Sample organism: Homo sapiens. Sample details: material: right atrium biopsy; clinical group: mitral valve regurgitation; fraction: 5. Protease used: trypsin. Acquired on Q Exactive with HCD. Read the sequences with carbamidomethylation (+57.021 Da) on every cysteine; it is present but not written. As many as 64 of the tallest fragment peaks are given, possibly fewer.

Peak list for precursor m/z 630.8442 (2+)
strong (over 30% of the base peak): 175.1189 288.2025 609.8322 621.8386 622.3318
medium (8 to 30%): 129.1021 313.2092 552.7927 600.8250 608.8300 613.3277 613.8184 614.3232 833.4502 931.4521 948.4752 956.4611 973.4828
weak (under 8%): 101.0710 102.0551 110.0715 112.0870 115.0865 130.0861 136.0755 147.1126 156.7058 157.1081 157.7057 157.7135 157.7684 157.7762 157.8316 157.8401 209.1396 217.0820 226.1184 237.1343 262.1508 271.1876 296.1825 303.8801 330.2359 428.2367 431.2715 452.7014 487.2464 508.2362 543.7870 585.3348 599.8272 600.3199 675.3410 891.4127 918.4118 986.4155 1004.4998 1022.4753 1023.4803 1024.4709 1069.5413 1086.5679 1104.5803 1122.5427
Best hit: RRDFTPAELR - very strong, 99%
Formula: C54H89N19O16; Theoretical neutral mass: 1259.6735 Da; Mass error: +0.3 ppm; Intensity explained: 60%; Bonds covered: 6 of 9; Neutral mass: 1259.674 Da; Stretches of unproven order: F4-T5, P6-E8
Interpreted peaks:
mz,ion
175.1189,y1
288.2025,y2
585.3348,y5
833.4502,y7
948.4752,y8
1104.5803,y9
552.7927,y9^2
313.2092,b2
428.2367,b3
973.4828,b8
487.2464,b8^2
1086.5679,b9
543.7870,b9^2
157.1081,y1-18
931.4521,y8-17
296.1825,b2-17
956.4611,b8-17
1069.5413,b9-17
621.8386,precursor-18^2
622.3318,precursor-17^2
102.0551,immonium E
112.0870,immonium R-17